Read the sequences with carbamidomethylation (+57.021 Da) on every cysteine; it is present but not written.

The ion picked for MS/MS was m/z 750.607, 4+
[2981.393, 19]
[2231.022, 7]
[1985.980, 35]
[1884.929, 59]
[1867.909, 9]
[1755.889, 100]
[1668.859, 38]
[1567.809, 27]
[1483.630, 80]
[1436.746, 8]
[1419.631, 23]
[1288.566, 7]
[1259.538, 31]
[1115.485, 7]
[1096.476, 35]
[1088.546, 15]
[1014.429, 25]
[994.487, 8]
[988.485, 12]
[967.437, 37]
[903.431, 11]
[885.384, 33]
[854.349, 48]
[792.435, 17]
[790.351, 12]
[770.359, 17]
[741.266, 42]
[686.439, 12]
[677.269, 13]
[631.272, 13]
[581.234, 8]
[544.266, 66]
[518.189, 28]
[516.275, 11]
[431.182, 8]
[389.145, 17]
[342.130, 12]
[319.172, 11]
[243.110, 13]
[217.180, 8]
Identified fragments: 792.44 = y6; 1567.81 = y13; 1668.86 = y14 +T; 1755.89 = y15 +S; 1884.93 = y16 +E; 1985.98 = y17 +T; 431.18 = b3 +RNC; 544.27 = b4 +L; 770.36 = b6 +PE; 885.38 = b7 +D; 1014.43 = b8 +E; 1115.49 = b9 +T; 1867.91 = y16-NH3; 516.28 = a4; 342.13 = int(PED)
Matches:
#1 RNCLPEDETESTGVRPNHDQTFQLR	90%
PTMs: only the fixed ones; Elemental formula: C123H195N41O45S; Share of listed intensity explained: 47%; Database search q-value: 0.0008; Measured neutral mass: 2998.399 Da; Stretches of unproven order: R1-C3, P5-E6, G13-D19, Q20-R25

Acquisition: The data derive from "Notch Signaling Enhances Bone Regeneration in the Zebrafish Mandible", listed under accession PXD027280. The material is from Danio rerio. The peptides result from digestion with trypsin. Analysis was carried out on Q Exactive HF. These are deconvoluted peaks, so an ion of higher charge, the precursor included, can appear at its 1+ m/z.